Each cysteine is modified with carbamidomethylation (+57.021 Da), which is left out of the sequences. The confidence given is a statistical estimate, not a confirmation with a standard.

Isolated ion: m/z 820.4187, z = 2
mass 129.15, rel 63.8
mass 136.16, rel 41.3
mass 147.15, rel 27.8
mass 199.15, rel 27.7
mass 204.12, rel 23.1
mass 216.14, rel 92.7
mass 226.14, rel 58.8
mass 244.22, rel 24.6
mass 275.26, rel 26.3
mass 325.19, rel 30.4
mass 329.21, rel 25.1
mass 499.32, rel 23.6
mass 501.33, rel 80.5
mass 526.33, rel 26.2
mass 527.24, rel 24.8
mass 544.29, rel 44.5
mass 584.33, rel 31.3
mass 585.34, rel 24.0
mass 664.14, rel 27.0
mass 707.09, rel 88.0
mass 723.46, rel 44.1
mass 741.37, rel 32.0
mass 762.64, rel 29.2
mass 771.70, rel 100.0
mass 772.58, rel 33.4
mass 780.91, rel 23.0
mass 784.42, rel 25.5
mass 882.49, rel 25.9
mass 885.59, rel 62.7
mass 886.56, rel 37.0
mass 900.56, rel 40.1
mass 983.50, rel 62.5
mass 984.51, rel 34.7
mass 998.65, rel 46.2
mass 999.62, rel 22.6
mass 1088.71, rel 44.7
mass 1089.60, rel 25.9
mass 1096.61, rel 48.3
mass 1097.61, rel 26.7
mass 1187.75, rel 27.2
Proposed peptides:
1. EGKKDVLVATDVAS(ph)K, 0.80
2. EGKKDVLVAT(ph)DVASK, 0.15
Protein match: Probable ATP-dependent RNA helicase DDX41 (DDX41, Q9UJV9) | Position in protein: 480-494 | Taxon: Homo sapiens | Precursor neutral mass: 1638.823 Da
What each peak is under the best match: y1-H2O 129.15, y1 147.15, y2-H3PO4 216.14, y5-H3PO4 501.33, y14-H3PO4²⁺ 707.09, precursor-H3PO4²⁺ 771.70, y9-H3PO4 885.59, y9-H3PO4+i 886.56, y9 983.50, y9+i 984.51

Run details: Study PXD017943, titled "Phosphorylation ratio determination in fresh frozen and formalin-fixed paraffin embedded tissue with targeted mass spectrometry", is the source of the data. The sample derives from Homo sapiens. Recorded for this sample: material: fresh frozen brain tissue; clinical group: normal brain. Tandem mass spectra were obtained on Orbitrap Fusion Lumos. Expect fragment mass errors of up to 0.5 m/z.